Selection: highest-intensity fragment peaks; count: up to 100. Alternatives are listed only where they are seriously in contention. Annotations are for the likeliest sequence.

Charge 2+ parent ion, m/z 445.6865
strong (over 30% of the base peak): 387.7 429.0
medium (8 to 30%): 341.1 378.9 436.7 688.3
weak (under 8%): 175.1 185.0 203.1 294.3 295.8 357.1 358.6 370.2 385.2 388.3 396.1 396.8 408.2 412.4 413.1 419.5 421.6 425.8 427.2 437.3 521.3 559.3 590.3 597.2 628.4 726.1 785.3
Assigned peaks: [(387.7, "y6^2+"), (436.7, "prec-H2O^2+"), (688.3, "y5"), (295.8, "y5-H3PO4^2+"), (590.3, "y5-H3PO4"), (408.2, "y3"), (203.1, "b2"), (294.3, "y2"), (385.2, "b4-H3PO4"), (521.3, "y4"), (175.1, "a2"), (597.2, "b5")]
Match: DSS(+79.97)LNFK
How sure: very strong, 99%
Calculated monoisotopic mass: 889.3583 Da
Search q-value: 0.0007

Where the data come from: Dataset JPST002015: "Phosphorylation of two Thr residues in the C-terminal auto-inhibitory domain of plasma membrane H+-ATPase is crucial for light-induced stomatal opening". Sample: Arabidopsis thaliana. The sample: material: guard cell protoplasts; extract: phosphopeptides (HAMMOC enrichment). Proteolytic enzyme: trypsin. The mass spectrometer was LTQ Orbitrap. Expect fragment mass errors of up to 0.5 m/z.